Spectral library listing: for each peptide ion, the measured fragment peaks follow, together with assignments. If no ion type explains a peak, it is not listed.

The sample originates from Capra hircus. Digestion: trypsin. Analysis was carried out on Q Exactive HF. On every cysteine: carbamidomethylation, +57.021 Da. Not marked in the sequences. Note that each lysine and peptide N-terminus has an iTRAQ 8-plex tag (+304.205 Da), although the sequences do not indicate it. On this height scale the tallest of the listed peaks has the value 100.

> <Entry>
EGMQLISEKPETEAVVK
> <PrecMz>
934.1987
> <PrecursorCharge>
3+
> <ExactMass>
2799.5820
#1 {227.103, 16} PE internal
#2 {305.211, 42} intact tag
#3 {317.128, 14} GMQ internal
#4 {434.251, 90} b1
#5 {451.314, 75} y1
#6 {491.273, 40} b2
#7 {528.230, 17} PETEA internal
#8 {550.384, 52} y2
#9 {594.320, 22} a3
#10 {622.314, 47} b3
#11 {720.486, 14} y4
#12 {722.374, 18} a4
#13 {750.373, 100} b4
#14 {812.962, 26} b9++
#15 {863.459, 92} b5
#16 {950.576, 16} y6
#17 {976.541, 61} b6
#18 {1174.614, 16} b8-H2O
#19 {1176.667, 36} y8
#20 {1192.621, 18} b8
END
Assignment confidence: 0.99

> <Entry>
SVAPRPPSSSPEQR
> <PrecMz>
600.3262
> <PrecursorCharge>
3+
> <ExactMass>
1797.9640
#1 {112.087, 28} imm R-NH3
#2 {158.093, 19} y1-NH3
#3 {175.119, 95} y1
#4 {286.152, 22} y2-NH3
#5 {303.178, 100} y2
#6 {392.238, 28} b1
#7 {408.252, 17} b5++
#8 {491.309, 35} b2
#9 {492.742, 42} y9++
#10 {529.275, 15} y4
#11 {562.346, 38} b3
#12 {635.854, 27} b10++
#13 {654.836, 18} y12++
#14 {704.375, 20} y13++
#15 {790.378, 23} y7
#16 {887.421, 42} y8
#17 {984.475, 99} y9
#18 {1220.615, 19} y11-NH3
END
Assignment confidence: 0.99